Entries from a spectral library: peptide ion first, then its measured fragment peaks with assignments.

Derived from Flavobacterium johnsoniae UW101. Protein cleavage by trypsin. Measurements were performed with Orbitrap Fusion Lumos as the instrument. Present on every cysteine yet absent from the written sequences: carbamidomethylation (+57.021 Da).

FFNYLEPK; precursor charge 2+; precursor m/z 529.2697
* 117.7513 0.04
* 120.0760 0.07
* 120.0802 1.00 <F immonium>
* 125.6820 0.04
* 127.5986 0.04
* 129.1013 0.16 <y1-H2O>
* 153.3157 0.06
* 175.1178 0.10
* 206.3820 0.05
* 226.0696 0.06
* 226.1539 0.09 <y2-H2O>
* 244.1647 0.54 <y2>
* 245.6101 0.06
* 255.5484 0.05
* 267.1485 0.52 <a2>
* 278.1137 0.06 <int NY>
* 295.1430 0.10 <b2>
* 303.1774 0.11
* 355.1983 0.09 <y3-H2O>
* 364.4873 0.07
* 371.6114 0.06
* 373.2079 0.07 <y3>
* 379.8530 0.06
* 391.1976 0.09 <int NYL>
* 489.5811 0.06
* 543.3060 0.07
* 637.9025 0.06
* 747.3755 0.07
* 763.3972 0.24 <y6>
* 819.3275 0.07
* 843.5336 0.06
* 910.4611 0.15 <y7>
Confidence: 98%

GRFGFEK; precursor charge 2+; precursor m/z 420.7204
* 100.0497 0.02
* 102.0542 0.33 <E immonium>
* 115.0856 0.03
* 120.0761 0.03
* 120.0800 0.34 <F immonium>
* 126.9354 0.02
* 129.1014 0.85 <y1-H2O>
* 130.0492 0.03
* 130.0854 0.74 <y1-NH3>
* 136.0749 0.03
* 140.0812 0.05
* 147.1120 0.58 <y1>
* 148.4478 0.02
* 155.0809 0.03
* 157.0963 0.04
* 158.0917 0.05
* 172.1067 0.03
* 175.1178 0.07
* 175.3682 0.03
* 177.1011 0.04 <int FG-CO>
* 185.0910 0.03
* 192.9395 0.03
* 195.1124 0.05
* 197.1025 0.23 <b2-NH3>
* 205.0962 0.07 <int FG>
* 214.1290 0.19 <b2>
* 214.8644 0.02
* 215.1127 0.06
* 222.1230 0.08
* 240.1333 0.11
* 249.1223 0.03
* 258.1437 0.21 <y2-H2O>
* 262.8430 0.03
* 269.1491 0.26
* 276.1552 0.08 <y2>
* 299.1494 0.04
* 319.4741 0.03
* 333.2035 0.03 <a3>
* 344.1698 0.07 <b3-NH3>
* 347.4321 0.02
* 352.1636 0.03 <int FGF>
* 357.2228 0.15
* 361.1976 0.03 <b3>
* 368.2224 0.03
* 390.2255 0.05 <a4>
* 390.7900 0.03
* 401.1914 0.08 <b4-NH3>
* 411.7158 0.06 <parent-H2O++>
* 418.2188 0.30 <b4>
* 435.2444 0.04
* 502.2384 0.04
* 520.2661 0.05
* 523.9866 0.03
* 537.2914 0.96 <a5>
* 548.2604 0.06 <b5-NH3>
* 557.1484 0.03
* 565.2861 0.69 <b5>
* 604.3549 0.03
* 627.3111 0.07 <y5>
* 666.3333 1.00 <a6>
* 676.3238 0.03 <b6-H2O>
* 694.3281 0.60 <b6>
* 711.3514 0.06
* 712.3399 0.20
Confidence: 98%